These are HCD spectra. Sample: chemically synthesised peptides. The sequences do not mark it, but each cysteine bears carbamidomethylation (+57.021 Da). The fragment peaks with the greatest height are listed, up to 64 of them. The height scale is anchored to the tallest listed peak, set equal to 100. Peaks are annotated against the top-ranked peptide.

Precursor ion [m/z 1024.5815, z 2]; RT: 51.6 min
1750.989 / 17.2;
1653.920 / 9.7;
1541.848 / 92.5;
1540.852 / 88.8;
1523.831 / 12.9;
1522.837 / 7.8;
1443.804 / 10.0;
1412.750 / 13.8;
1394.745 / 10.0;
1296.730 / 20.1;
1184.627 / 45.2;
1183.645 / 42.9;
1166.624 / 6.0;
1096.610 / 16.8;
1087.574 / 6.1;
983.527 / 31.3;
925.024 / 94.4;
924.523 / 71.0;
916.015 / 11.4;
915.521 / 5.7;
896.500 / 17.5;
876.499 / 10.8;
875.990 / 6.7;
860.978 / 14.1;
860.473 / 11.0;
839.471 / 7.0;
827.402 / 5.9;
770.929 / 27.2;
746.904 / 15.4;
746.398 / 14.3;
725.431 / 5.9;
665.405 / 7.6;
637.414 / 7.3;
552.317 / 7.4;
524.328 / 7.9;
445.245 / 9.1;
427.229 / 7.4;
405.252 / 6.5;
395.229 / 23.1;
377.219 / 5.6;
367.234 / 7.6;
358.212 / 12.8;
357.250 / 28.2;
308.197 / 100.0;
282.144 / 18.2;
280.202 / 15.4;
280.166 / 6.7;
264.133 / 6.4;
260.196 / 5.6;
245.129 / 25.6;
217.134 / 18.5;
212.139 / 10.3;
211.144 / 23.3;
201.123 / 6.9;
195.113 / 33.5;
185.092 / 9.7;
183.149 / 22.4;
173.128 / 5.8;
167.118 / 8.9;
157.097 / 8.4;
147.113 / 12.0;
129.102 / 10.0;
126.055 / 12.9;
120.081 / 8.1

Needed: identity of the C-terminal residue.
K, that is, lysine.

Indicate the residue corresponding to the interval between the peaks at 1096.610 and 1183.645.
gap=87.035; residue=serine (S); residue mass=87.032

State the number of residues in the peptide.
It contains 20 residues.

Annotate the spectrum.
- y1, 147.113
- y2, 260.196
- y3, 357.250
- y6, 725.431
- y8, 839.471
- y9, 896.500
- y10, 983.527
- y11, 1096.610
- y12, 1183.645
- y13, 1296.730
- y14, 1443.804
- y15, 1540.852
- y15 2+, 770.929
- y16, 1653.920
- y17, 1750.989
- y17 2+, 875.990
- y18 2+, 924.523
- b2, 201.123
- b4, 395.229
- y1-H2O, 129.102
- y12-NH3, 1166.624
- y15-H2O, 1522.837
- y15-NH3, 1523.831
- y18-H2O 2+, 915.521
- y18-NH3 2+, 916.015
- b3-H2O, 280.166
- b4-H2O, 377.219
- a2, 173.128
- a4, 367.234
- internal SP-CO, 157.097
- internal PP-CO, 167.118
- internal PL-CO, 183.149
- internal SP, 185.092
- internal PP, 195.113
- internal PL, 211.144
- internal PF-CO, 217.134
- internal PF, 245.129
- internal SPP-H2O, 264.133
- internal SPP, 282.144
- internal PPL, 308.197
- internal LPF, 358.212
- internal PPLP, 405.252
- internal PFLS, 445.245
- internal PPLPF, 552.317
- internal PPLPFL, 665.405
- Imm-F, 120.081
- y17 2+ M+1, 876.499
- y18 2+ M+1, 925.024
- y15 M+1, 1541.848

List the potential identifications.
ISPPLPFLSLSGGGPRDPLK
Chance of being right: 0.99

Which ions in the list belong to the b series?
b2 and b4.

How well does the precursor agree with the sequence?
Using the theoretical m/z of 1024.5806, one obtains an error of +0.9 ppm.

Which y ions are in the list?
y1, y2, y3, y6, y8, y9, y10, y11, y12, y13, y14, y15, y16, y17 and y18.

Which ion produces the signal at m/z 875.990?
That peak, m/z 875.990, is y17 2+: the last 17 residues (PLPFLSLSGGGPRDPLK), charge 2+.